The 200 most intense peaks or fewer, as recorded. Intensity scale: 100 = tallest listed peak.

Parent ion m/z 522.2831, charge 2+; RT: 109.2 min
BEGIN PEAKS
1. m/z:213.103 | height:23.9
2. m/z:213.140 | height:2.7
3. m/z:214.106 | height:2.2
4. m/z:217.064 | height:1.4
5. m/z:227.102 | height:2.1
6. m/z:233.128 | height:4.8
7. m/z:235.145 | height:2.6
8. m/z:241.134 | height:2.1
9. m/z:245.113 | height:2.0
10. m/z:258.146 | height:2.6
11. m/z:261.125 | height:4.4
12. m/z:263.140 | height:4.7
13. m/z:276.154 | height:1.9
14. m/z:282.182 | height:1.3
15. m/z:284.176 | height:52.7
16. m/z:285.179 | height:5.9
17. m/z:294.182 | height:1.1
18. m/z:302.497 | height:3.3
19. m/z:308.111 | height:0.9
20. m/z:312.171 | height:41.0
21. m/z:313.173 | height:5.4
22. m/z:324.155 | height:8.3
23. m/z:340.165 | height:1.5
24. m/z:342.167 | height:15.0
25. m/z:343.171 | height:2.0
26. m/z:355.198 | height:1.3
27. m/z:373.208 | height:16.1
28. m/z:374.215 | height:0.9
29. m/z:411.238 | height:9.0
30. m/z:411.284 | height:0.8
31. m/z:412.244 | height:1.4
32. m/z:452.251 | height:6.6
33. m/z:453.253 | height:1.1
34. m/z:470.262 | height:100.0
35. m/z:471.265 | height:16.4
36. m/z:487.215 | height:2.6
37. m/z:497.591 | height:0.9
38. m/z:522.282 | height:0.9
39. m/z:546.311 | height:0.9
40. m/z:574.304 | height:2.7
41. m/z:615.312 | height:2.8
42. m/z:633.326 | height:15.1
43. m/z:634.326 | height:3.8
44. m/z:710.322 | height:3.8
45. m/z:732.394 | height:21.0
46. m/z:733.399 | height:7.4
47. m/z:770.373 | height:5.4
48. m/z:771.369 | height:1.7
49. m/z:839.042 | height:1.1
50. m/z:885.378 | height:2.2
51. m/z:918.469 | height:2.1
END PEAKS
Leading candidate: (+26.02)-VWVYPPEK, 90%
PTMs: an acetaldehyde adduct on the N-terminus
Matched intensity: 82%
Cleavages seen: 6 of 7
From protein: Hemopexin (HPX, P02790)
Position in protein: 116-123
Order not fixed by the main ion series: E7-K8
Ions assigned:
227.102: PE internal
233.128: YP-CO internal
235.145: VY-CO internal
258.146: y2-H2O
261.125: YP internal
263.140: VY internal
276.154: y2
284.176: a2
285.179: a2 isotope
312.171: b2
313.173: b2 isotope
324.155: PPE internal
355.198: y3-H2O
373.208: y3
374.215: y3 isotope
411.238: b3
412.244: b3 isotope
452.251: y4-H2O
453.253: y4-H2O isotope
470.262: y4
471.265: y4 isotope
522.282: precursor++
546.311: a4
574.304: b4
615.312: y5-H2O
633.326: y5
634.326: y5 isotope
732.394: y6
733.399: y6 isotope
918.469: y7

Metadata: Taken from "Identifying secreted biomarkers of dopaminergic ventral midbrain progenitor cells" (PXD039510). Biological source: Homo sapiens. Sample conditions: method: label-free LC-MS/MS, Q Exactive HF-X. Proteins were subjected to digestion with trypsin. Fragmentation technique: HCD.